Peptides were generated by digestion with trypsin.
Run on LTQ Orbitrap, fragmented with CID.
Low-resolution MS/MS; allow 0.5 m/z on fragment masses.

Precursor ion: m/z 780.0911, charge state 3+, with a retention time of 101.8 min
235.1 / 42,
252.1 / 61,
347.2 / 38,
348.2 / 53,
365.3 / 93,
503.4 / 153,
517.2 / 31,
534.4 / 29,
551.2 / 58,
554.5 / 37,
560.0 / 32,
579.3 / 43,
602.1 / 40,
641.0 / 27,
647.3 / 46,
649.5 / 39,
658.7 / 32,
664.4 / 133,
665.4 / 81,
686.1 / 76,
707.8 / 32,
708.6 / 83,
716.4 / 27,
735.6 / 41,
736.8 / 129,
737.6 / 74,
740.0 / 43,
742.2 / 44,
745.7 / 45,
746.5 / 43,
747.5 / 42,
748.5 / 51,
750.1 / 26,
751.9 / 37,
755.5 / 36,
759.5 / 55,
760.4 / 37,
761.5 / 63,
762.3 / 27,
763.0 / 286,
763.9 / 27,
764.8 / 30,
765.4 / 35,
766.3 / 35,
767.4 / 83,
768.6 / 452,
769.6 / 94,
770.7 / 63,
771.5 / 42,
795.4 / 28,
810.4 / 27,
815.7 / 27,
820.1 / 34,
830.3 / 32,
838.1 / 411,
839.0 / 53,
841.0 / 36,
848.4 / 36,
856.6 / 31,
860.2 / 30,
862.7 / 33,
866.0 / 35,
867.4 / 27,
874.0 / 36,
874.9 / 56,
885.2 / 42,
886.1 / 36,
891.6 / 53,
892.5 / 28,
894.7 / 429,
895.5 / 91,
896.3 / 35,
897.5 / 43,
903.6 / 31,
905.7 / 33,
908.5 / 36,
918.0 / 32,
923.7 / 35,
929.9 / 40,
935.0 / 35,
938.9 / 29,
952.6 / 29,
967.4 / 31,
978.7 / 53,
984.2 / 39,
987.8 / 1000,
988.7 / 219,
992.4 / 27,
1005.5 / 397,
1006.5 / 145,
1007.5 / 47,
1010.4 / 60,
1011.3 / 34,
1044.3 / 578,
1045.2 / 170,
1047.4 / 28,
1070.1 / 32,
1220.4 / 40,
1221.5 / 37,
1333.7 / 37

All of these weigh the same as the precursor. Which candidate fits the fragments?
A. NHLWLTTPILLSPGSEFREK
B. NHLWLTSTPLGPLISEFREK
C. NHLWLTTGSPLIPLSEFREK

Answer: C (NHLWLTTGSPLIPLSEFREK).

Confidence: very strong, 99%
Peak labels: 252.1 is b2, 347.2 is b3-H2O, 365.3 is b3, 503.4 is y8²⁺, 551.2 is b4, 579.3 is y4, 664.4 is b5, 708.6 is y12²⁺ or y5, 736.8 is y13²⁺, 765.4 is b6, 795.4 is y6, 838.1 is y15²⁺, 894.7 is y16²⁺, 908.5 is y7, 987.8 is y17²⁺, 1005.5 is y8, 1006.5 is y8 13C, 1010.4 is b9, 1011.3 is b9 13C, 1044.3 is y18²⁺, 1333.7 is b12